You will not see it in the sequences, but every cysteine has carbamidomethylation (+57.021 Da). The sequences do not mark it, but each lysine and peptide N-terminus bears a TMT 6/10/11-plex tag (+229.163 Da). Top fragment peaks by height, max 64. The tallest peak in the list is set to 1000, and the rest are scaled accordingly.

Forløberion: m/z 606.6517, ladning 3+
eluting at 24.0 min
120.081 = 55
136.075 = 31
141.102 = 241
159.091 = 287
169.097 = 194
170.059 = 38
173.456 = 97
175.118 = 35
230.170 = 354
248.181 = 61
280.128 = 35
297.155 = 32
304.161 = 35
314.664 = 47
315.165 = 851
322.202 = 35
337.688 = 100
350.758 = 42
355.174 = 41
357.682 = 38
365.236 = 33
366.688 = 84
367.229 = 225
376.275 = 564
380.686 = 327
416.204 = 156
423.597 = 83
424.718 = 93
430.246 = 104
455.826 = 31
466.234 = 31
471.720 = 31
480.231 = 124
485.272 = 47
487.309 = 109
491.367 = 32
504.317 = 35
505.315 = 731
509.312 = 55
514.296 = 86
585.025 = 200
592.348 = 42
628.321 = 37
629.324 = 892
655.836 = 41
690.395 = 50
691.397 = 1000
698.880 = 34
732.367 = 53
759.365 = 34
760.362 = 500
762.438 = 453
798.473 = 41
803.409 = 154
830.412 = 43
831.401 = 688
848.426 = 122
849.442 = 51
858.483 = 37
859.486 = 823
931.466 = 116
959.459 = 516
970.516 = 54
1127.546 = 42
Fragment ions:
691.397: y3
629.324: b3
315.165: b3^2
859.486: y5
505.315: y2
831.401: b5
376.275: y1
959.459: b6
760.362: b4
762.438: y4
230.170: tag ion
380.686: b4^2
159.091: Imm-W
141.102: int. PA-CO
367.229: b1
169.097: int. PA
416.204: b5^2
803.409: a5
480.231: b6^2
931.466: a6
487.309: y2-H2O
430.246: y5^2
337.688: y3-NH3^2
514.296: b2
120.081: Imm-F
970.516: y6-NH3
732.367: a4
485.272: y6-H2O^2
1127.546: b8
355.174: int. PAW
297.155: int. AQP
471.720: b6-NH3^2
ID: HFDMAQPAWEK, almost certain
Modified residues: only the fixed ones | Calculated mass: 1816.9336 Da | Intensity explained: 85% | Bond coverage: 10 of 10 | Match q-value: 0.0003 | Observed mass: 1816.933 Da | Order not shown by the fragments: none

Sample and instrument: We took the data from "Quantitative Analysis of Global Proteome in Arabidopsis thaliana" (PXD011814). The sample was taken from Arabidopsis thaliana. The sample: material: seedling. The sample was digested using trypsin. Fragment spectra were generated by HCD and measured on Q Exactive.